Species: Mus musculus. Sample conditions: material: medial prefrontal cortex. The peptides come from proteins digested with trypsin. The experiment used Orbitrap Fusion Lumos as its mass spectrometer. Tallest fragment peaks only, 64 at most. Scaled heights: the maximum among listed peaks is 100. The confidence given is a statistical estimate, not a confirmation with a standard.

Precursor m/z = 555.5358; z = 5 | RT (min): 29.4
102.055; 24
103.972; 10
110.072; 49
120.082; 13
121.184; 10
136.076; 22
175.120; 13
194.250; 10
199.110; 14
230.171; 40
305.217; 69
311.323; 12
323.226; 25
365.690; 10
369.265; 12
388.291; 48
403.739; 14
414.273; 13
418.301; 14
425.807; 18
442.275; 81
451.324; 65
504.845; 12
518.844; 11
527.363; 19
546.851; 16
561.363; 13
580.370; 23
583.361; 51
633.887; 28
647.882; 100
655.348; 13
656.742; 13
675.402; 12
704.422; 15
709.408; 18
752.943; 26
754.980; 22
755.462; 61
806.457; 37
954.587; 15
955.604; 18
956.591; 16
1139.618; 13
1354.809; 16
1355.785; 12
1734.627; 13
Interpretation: [TMTpro]-K[TMTpro]IGEEEIQK[TMTpro]PEEK[TMTpro] (99%)
Mods: a TMTpro tag on the N-terminus, a TMTpro tag on K1, a TMTpro tag on K9 and a TMTpro tag on K13 | Theoretical neutral mass: 2772.6379 Da | Bond coverage: 10 of 12 | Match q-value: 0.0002 | Protein match: Splicing factor 3A subunit 1 (Sf3a1, Q8K4Z5) | Location: 485-497 | Species: Mus musculus | Observed mass: 2772.643 Da | Order taken from the database: G3-E4, Q8-K9
Annotation: 102.06 is Imm-E | 305.22 is tag ion | 369.27 is b(1)^2+ | 403.74 is y(4)^2+ | 425.81 is b(2)^2+ | 451.32 is y(1) | 518.84 is b(4)^2+ | 580.37 is y(2) | 583.36 is b(5)^2+ | 647.88 is b(6)^2+ | 656.74 is b(9)^3+ | 675.40 is y(6)-NH3^2+ | 704.42 is b(7)^2+ | 709.41 is y(3) | 806.46 is y(4)